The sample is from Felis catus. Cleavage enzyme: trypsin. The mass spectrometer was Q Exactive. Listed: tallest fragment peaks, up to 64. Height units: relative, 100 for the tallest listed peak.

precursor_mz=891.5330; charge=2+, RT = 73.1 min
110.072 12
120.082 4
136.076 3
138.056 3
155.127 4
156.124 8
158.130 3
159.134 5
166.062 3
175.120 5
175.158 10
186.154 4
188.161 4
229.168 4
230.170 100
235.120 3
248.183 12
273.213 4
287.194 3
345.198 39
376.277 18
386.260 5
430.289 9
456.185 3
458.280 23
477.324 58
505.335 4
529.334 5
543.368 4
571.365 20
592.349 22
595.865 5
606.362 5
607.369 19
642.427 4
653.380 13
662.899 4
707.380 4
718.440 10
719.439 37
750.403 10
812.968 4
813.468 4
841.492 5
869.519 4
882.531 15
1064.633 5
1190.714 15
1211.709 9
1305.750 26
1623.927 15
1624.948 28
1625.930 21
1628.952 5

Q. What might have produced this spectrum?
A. [TMT6plex]-DLLFK[TMT6plex]DDTK[TMT6plex]
ID confidence: secure, 99%
Runners-up: nothing close

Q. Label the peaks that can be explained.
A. y1 = 376.28, y2 = 477.32, y3 = 592.35, y4 = 707.38, y5 = 1064.63, y6 = 1211.71, y6^2 = 606.36, y7^2 = 662.90, y8^2 = 719.44, b1 = 345.20, b2 = 458.28, b3 = 571.37, b4 = 718.44, b6 = 1190.71, b6^2 = 595.87, b7 = 1305.75, b7^2 = 653.38, a2 = 430.29, a3 = 543.37, precursor-H2O^2 = 882.53, int. FK[TMT6plex] = 505.34, F immonium = 120.08, cleaved tag = 230.17

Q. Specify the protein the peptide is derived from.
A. Serotransferrin (TF, A0ABI7XZV6), residues 657 to 665.

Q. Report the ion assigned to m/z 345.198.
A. m/z 345.198 = b1; the first residue (D), charge 1+.

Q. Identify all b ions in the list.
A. b1, b2, b3, b4, b6 and b7.

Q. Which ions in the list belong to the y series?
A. y1, y2, y3, y4, y5, y6, y7 and y8.